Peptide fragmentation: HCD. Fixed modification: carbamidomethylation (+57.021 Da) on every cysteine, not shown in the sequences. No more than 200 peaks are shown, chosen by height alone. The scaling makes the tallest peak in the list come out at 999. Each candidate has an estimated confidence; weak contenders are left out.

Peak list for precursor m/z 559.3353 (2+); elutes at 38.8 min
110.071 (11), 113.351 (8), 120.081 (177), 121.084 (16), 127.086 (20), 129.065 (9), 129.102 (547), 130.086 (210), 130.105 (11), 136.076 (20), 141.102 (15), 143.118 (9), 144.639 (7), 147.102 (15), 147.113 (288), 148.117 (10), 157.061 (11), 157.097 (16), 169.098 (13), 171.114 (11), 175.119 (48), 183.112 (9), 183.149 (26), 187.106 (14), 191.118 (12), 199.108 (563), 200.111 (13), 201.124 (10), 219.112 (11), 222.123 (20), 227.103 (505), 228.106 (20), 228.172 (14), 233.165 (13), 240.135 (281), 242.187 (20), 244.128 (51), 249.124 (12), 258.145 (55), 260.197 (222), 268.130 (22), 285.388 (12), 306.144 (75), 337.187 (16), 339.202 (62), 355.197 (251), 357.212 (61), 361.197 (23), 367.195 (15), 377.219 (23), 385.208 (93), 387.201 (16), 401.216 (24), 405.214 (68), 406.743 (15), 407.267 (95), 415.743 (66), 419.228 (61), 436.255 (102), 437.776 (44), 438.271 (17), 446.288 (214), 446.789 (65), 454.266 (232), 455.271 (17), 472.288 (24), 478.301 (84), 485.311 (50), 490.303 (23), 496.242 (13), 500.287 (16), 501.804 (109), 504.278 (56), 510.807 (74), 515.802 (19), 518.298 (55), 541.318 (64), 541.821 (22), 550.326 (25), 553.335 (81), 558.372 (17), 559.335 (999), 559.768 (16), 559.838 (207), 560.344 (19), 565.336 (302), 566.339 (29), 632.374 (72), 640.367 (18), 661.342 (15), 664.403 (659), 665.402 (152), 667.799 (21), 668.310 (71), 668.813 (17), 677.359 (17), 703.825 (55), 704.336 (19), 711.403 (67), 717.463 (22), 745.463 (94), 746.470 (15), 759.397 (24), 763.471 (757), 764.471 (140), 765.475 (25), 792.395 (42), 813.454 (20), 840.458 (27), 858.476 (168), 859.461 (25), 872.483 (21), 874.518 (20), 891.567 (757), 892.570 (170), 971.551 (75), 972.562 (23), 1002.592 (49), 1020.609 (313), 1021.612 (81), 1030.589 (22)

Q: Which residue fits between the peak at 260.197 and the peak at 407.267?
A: They sit 147.070 apart, and that matches phenylalanine (F) (residue mass 147.068).

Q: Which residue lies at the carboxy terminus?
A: Lysine, i.e. K.

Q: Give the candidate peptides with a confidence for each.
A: PEKVVSAFLK
Probability correct: 0.99
Other possibilities: nothing close

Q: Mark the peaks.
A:
- y1, 147.113
- y2, 260.197
- y3, 407.267
- y4, 478.301
- y5, 565.336
- y6, 664.403
- y7, 763.471
- y8, 891.567
- y8^2, 446.288
- y9, 1020.609
- y9^2, 510.807
- b2, 227.103
- b3, 355.197
- b4, 454.266
- b5, 553.335
- b6, 640.367
- b7, 711.403
- b8, 858.476
- b9, 971.551
- y1-18, 129.102
- y1-17, 130.086
- y2-18, 242.187
- y7-18, 745.463
- y8-17^2, 437.776
- y9-18, 1002.592
- y9-18^2, 501.804
- b3-18, 337.187
- b4-18, 436.255
- b8-18, 840.458
- a2, 199.108
- parent-18^2, 550.326
- parent^2, 559.335
- int. VS-18, 169.098
- int. VS, 187.106
- int. AF-28, 191.118
- int. AF, 219.112
- int. KV, 228.172
- int. EK-18, 240.135
- int. EK, 258.145
- int. SAF, 306.144
- int. EKV-18, 339.202
- int. EKV, 357.212
- int. VSAF, 405.214
- int. SAFL, 419.228
- immonium F, 120.081
- immonium F M+1, 121.084
- y1-18 M+1, 130.105
- y1 M+1, 148.117
- a2 M+1, 200.111
- b2 M+1, 228.106
- y8^2 M+1, 446.789
- b4 M+1, 455.271
- parent^2 M+1, 559.838
- parent^2 M+2, 560.344
- y5 M+1, 566.339
- y6 M+1, 665.402
- y7-18 M+1, 746.470
- y7 M+1, 764.471
- y7 M+2, 765.475
- y8 M+1, 892.570
- b9 M+1, 972.562
- y9 M+1, 1021.612

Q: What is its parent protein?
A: Ran GTPase-activating protein 1 (RANGAP1, P46060), residues 466 to 475.